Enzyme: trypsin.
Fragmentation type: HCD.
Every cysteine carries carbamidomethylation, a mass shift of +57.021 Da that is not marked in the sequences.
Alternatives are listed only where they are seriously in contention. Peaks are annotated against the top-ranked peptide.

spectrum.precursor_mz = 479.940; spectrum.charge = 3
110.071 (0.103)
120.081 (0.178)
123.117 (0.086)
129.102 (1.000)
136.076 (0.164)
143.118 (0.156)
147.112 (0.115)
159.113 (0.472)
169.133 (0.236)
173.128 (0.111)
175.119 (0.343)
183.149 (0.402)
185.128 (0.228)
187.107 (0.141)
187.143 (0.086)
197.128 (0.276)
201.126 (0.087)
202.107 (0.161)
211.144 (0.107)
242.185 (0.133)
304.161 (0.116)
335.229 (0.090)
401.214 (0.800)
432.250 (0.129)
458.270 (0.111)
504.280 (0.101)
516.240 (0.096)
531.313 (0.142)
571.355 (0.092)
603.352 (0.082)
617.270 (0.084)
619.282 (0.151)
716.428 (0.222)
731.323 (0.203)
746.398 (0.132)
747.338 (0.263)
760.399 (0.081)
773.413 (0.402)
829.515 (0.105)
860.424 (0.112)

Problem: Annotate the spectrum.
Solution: 175.119 = y1; 304.161 = y2; 401.214 = y3; 516.240 = y4; 242.185 = b2; 211.144 = b4-NH3²⁺

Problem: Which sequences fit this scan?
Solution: LKPVIGVNTDPER
Assignment confidence: confident, 99%